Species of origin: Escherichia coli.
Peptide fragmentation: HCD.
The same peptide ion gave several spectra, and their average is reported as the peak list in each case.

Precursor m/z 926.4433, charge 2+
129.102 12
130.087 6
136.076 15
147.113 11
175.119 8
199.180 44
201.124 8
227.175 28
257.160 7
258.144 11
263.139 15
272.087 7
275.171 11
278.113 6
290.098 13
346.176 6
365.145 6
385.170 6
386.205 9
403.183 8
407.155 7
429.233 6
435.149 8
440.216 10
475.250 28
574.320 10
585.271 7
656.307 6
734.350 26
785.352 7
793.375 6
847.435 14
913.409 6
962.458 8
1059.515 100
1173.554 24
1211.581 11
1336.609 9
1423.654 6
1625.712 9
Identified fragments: 1059.515 [y9+], 199.180 [a2+], 227.175 [b2+], 475.250 [y4+], 734.350 [y6+], 1173.554 [y10+], 136.076 [imm Y], 847.435 [y7+], 290.098 [int SDS], 129.102 [y1-H2O+], 275.171 [y2+], 147.113 [y1+], 258.144 [y2-NH3+], 574.320 [y5+], 440.216 [int NPDI], 386.205 [y3-H2O+], 1625.712 [y14+], 1336.609 [y11+], 201.124 [int LS], 962.458 [y8+], 403.183 [int LSDS], 585.271 [int PDIC[Carbamidomethyl]V], 272.087 [int SDS-H2O], 257.160 [y2-H2O+], 793.375 [b7+], 365.145 [int SYN], 429.233 [b4+], 130.087 [y1-NH3+], 1423.654 [y12+], 656.307 [int PDIC[Carbamidomethyl]VA], 278.113 [int YN]
Match: ILSDSYNPDIC[Carbamidomethyl]VAEQK - 99%
Modified residues: carbamidomethylation on C11; Calculated mass: 1850.8720 Da; Intensity explained: 86%; From protein: Glucans biosynthesis glucosyltransferase H (mdoH, P62517); Protein's organism: Escherichia coli; Order not fixed by the main ion series: S3-D4, A13-E14